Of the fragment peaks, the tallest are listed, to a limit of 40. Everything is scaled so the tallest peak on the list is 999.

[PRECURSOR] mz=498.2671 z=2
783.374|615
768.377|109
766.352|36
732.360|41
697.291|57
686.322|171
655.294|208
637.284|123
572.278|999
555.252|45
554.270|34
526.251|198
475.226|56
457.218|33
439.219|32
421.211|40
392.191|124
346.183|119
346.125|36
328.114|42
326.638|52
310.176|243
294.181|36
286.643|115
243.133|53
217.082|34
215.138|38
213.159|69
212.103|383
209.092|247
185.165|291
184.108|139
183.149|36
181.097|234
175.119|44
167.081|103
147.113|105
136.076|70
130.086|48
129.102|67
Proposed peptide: VIPNPEGNR [secure]
PTMs: none
Molecular formula: C42H70N14O14
Explained intensity: 59%
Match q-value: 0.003
Measured neutral mass: 994.520 Da
Peaks accounted for:
783.374|615 <y7>
768.377|109 <none>
766.352|36 <y7-17>
732.360|41 <none>
697.291|57 <none>
686.322|171 <y6>
655.294|208 <none>
637.284|123 <none>
572.278|999 <y5>
555.252|45 <y5-17>
554.270|34 <y5-18>
526.251|198 <none>
475.226|56 <y4>
457.218|33 <y4-18>
439.219|32 <none>
421.211|40 <none>
392.191|124 <y7(2+)>
346.183|119 <y3>
346.125|36 <none>
328.114|42 <none>
326.638|52 <none>
310.176|243 <none>
294.181|36 <none>
286.643|115 <y5(2+)>
243.133|53 <none>
217.082|34 <none>
215.138|38 <none>
213.159|69 <b2>
212.103|383 <int(PN)>
209.092|247 <none>
185.165|291 <a2>
184.108|139 <int(PN-28)>
183.149|36 <none>
181.097|234 <none>
175.119|44 <y1>
167.081|103 <none>
147.113|105 <none>
136.076|70 <none>
130.086|48 <none>
129.102|67 <none>

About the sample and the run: The digest was prepared with trypsin. The spectra come from Q Exactive HF, and fragmentation was by HCD.